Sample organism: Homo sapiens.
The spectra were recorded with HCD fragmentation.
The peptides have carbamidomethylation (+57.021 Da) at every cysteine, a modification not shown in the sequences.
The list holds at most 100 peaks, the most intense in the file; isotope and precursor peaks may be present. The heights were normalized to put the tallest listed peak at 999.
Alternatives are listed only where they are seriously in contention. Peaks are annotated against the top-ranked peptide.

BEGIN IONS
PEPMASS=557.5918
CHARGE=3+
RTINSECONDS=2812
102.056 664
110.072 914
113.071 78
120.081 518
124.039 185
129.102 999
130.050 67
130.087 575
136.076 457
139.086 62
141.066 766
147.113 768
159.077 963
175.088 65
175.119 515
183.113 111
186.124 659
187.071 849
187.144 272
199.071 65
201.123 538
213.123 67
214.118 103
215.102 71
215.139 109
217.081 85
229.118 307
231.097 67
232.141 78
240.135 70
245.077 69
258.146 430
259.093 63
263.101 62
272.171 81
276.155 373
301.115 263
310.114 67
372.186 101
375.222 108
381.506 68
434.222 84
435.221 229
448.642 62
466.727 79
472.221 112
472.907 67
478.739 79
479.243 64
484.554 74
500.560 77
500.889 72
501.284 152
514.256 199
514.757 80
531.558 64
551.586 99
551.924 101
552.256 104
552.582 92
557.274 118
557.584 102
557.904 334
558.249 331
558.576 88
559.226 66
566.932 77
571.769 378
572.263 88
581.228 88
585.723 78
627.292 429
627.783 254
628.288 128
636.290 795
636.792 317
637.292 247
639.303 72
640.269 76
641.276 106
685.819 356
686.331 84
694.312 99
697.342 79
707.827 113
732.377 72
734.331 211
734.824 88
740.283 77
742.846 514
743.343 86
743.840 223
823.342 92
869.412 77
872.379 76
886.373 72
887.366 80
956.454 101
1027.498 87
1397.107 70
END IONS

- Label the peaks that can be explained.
  147.113 -> y1; 276.155 -> y2; 375.222 -> y3; 732.377 -> y6; 435.221 -> y7++; 478.739 -> y8++; 1027.498 -> y9; 514.256 -> y9++; 571.769 -> y10++; 636.290 -> y11++; 685.819 -> y12++; 742.846 -> y13++; 187.071 -> b2; 301.115 -> b3; 129.102 -> y1-H2O; 130.087 -> y1-NH3; 258.146 -> y2-H2O; 627.292 -> y11-H2O++; 627.783 -> y11-NH3++; 734.331 -> y13-NH3++; 159.077 -> a2; 551.586 -> precursor-H2O+++; 557.584 -> precursor+++; 186.124 -> internal NV-CO; 201.123 -> internal VE-CO; 214.118 -> internal NV; 217.081 -> internal ED-CO; 229.118 -> internal VE; 231.097 -> internal EE-CO; 245.077 -> internal ED; 259.093 -> internal EE; 102.056 -> immonium E; 110.072 -> immonium H; 479.243 -> y8++ isotope; 514.757 -> y9++ isotope; 551.924 -> precursor-H2O+++ isotope; 552.256 -> precursor-H2O+++ 2nd isotope; 628.288 -> y11-NH3++ isotope; 636.792 -> y11++ isotope; 637.292 -> y11++ 2nd isotope; 743.343 -> y13++ isotope

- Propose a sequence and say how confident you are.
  {"GENVEDASHEEVVEK": 0.99}

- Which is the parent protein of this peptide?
  Na(+)/H(+) exchange regulatory cofactor NHE-RF3 (PDZK1, Q5T2W1), residues 185 to 199; it is shared, with other genes numbering 1.

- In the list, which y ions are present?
  y1, y2, y3, y6, y7, y8, y9, y10, y11, y12 and y13.

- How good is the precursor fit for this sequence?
  A theoretical m/z of 557.5883 puts the error at +6.2 ppm.

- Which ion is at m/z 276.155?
  mz=276.155; ion=y2; description=the last 2 residues (EK), charge 1+